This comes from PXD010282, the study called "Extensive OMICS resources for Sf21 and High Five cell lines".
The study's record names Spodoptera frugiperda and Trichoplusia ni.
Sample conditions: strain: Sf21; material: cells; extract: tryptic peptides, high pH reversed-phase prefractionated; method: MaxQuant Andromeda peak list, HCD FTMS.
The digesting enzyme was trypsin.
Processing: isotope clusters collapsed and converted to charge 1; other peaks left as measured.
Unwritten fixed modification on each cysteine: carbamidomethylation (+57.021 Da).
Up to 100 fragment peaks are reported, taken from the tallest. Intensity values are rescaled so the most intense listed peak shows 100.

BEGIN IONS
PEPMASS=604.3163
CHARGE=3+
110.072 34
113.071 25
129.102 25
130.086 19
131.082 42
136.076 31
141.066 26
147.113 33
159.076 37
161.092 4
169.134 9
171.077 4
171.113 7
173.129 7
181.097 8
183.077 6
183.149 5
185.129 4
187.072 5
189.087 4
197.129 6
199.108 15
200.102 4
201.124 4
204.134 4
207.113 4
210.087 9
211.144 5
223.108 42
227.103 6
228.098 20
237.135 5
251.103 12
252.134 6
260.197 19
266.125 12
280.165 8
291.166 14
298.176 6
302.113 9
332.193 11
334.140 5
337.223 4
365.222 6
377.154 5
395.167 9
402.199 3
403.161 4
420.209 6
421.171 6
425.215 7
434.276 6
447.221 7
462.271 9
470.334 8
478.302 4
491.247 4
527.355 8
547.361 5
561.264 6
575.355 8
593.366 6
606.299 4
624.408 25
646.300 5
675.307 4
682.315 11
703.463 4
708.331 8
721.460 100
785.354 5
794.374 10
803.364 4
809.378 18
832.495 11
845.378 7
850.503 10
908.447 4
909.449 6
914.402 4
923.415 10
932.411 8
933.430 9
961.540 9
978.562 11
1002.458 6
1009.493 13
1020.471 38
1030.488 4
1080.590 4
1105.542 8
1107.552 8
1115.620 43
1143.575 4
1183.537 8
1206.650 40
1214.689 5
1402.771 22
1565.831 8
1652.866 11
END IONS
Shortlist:
* GTSYSTVHQEPPGPLIK, probability 99%
Mods: none | Theoretical neutral mass: 1809.9261 Da | Mass error: +0.5 ppm | Bonds covered: 13 of 16 | Peptide ends: one end was not made by the enzyme | Order taken from the database: G1-T2, S5-T6, P14-L15
Peak annotations: 147.11: y1 +K, 260.20: y2 +I, 470.33: y4 +PL, 527.36: y5 +G, 624.41: y6 +P, 721.46: y7 +P, 850.50: y8 +E, 978.56: y9 +Q, 1115.62: y10 +H, 1214.69: y11 +V, 1402.77: y13 +ST, 1565.83: y14 +Y, 1652.87: y15 +S, 159.08: b2 +GT, 129.10: y1-H2O, 130.09: y1-NH3, 832.50: y8-H2O, 961.54: y9-NH3, 141.07: b2-H2O, 228.10: b3-H2O, 131.08: a2, 161.09: int TS-CO, 171.08: int TS-H2O, 173.13: int TV-CO, 183.15: int PL-CO, 189.09: int TS, 199.11: int EP-CO, 201.12: int TV, 211.14: int PL, 223.11: int SY-CO, 227.10: int EP, 237.14: int VH, 251.10: int SY, 252.13: int PPG, 266.13: int HQ, 377.15: int HQE-H2O, 395.17: int HQE, 425.22: int STVH, 462.27: int PPGPL, 478.30: int PGPLI, 575.36: int PPGPLI, 110.07: Imm-H, 136.08: Imm-Y